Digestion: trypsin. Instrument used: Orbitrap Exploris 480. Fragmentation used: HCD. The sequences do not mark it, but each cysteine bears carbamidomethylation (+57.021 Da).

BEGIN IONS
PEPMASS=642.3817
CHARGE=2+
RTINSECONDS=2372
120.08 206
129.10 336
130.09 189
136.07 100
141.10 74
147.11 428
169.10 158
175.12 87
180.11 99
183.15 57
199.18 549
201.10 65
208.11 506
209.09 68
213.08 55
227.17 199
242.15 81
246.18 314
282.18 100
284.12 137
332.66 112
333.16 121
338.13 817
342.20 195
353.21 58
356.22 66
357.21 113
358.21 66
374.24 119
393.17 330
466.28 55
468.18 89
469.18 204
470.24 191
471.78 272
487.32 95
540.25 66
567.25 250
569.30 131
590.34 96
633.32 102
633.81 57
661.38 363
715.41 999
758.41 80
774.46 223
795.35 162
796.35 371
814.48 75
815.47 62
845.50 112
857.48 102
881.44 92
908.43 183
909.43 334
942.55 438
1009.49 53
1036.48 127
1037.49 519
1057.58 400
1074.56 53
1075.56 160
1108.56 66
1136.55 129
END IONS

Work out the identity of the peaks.
147.11 -> y1; 661.38 -> y7; 774.46 -> y8; 845.50 -> y9; 942.55 -> y10; 471.78 -> y10(2+); 1057.58 -> y11; 227.17 -> b2; 342.20 -> b3; 129.10 -> y1-H2O; 130.09 -> y1-NH3; 199.18 -> a2; 282.18 -> PAI internal; 284.12 -> DPA internal; 357.21 -> ALAT internal

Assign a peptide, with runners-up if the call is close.
LIDPAISALATAK
ID confidence: near certain, 99%

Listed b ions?
b2 and b3.

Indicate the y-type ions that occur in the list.
y1, y7, y8, y9, y10 and y11.

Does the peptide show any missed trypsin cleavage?
Missed cleavages: none.

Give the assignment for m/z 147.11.
m/z 147.11 is assigned as y1, that is, the last residue (K), charge 1+.